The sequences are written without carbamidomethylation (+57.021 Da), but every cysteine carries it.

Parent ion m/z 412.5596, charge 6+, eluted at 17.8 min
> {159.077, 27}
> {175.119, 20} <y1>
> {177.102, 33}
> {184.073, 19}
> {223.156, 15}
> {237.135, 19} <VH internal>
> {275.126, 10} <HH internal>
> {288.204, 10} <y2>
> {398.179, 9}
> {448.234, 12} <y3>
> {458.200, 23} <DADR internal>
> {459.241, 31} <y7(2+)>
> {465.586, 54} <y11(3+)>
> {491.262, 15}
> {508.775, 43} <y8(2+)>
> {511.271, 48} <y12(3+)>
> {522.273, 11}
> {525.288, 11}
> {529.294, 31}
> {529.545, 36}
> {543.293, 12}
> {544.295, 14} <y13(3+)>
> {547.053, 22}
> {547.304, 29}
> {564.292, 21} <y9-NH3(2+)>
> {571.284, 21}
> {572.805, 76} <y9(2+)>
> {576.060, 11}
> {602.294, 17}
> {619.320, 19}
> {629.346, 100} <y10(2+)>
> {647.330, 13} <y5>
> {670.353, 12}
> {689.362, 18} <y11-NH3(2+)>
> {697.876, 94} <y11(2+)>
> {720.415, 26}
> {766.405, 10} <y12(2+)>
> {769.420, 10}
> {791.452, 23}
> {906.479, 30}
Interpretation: GLDADRLVVHHIQVNRAQCLR
ID confidence: near certain, 99%
Modified residues: only the fixed ones
Mass error: +0.2 ppm
Protein match: Large ribosomal subunit protein uL22 (RpL17, Q9W3W8)
Organism: Drosophila melanogaster
Precursor neutral mass: 2469.314 Da

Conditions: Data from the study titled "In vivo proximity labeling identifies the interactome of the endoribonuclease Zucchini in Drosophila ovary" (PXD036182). Sample species: Drosophila melanogaster. Sample conditions: material: ovary; genotype: transgenic Zucchini-TurboID; treatment: bait: Zucchini-TurboID; extract: streptavidin-enriched biotinylated peptides. Proteolytic enzyme: trypsin. MS instrument: Orbitrap Eclipse | fragmentation: HCD.